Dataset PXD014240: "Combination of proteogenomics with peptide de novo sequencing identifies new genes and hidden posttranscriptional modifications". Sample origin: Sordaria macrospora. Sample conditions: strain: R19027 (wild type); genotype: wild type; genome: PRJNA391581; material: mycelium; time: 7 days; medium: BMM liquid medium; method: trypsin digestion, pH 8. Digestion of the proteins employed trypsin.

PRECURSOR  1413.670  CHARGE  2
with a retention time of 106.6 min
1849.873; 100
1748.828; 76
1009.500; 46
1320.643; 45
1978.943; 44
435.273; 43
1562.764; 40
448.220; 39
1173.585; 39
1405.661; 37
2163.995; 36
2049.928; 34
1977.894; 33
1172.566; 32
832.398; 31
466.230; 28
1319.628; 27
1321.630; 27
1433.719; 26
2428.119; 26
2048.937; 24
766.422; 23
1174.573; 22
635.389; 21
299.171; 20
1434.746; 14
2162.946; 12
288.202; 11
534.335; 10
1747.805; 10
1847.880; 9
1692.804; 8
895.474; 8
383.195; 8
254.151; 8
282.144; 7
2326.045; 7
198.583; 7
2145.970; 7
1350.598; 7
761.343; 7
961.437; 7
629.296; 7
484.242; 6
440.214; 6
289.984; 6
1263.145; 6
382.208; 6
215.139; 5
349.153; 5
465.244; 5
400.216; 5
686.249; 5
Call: QGITTYNAETGEELFYNEMTVFLR [99%]
Calculated monoisotopic mass: 2825.3218 Da
Cleavages seen: 16 of 23
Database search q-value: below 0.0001
Peak identities:
288.202 → y2
435.273 → y3
534.335 → y4
635.389 → y5
766.422 → y6
895.474 → y7
1009.500 → y8
1172.566 → y9
1319.628 → y10
1747.805 → y14
1977.894 → y16
2048.937 → y17
2162.946 → y18
2326.045 → y19
299.171 → b3
400.216 → b4
2145.970 → y18-NH3
282.144 → b3-NH3
382.208 → b4-H2O
383.195 → b4-NH3
484.242 → b5-NH3
761.343 → b7-NH3
832.398 → b8-NH3
961.437 → b9-NH3
2049.928 → y17 isotope